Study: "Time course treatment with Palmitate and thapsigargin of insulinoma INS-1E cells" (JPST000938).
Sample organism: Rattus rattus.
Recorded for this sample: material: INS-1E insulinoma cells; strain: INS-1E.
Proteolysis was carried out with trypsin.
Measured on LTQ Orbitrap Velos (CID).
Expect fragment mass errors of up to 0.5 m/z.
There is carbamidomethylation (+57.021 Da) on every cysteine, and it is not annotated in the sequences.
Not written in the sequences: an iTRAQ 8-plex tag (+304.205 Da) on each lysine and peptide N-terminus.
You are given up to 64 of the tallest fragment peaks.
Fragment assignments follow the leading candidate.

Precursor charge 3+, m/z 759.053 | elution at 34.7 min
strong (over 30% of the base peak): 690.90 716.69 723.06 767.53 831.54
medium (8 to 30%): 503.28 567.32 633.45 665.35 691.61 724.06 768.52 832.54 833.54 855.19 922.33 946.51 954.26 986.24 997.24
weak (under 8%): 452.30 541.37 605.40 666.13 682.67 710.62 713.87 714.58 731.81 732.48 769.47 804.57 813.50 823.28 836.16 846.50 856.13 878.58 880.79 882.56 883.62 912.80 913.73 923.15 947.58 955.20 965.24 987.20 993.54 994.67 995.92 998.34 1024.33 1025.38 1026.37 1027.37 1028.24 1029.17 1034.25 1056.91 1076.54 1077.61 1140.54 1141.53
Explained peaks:
605.40,y5+
831.54,y7+
946.51,y8+
804.57,y11++
855.19,y12++
452.30,b1+
567.32,b2+
665.35,b6++
723.06,b7++
832.54,y7+ 13C
947.58,y8+ 13C
Candidate peptides:
1) M[Oxidation]DTNKDDPELM[Oxidation]LGR | 90%
Formula: C80[13C]14H159N25[15N]2O33S2
Share of listed intensity explained: 38%
Protein: Serine/threonine-protein kinase mTOR (Mtor, P42346)
Position in protein: 1467-1480
Neutral mass: 2274.137 Da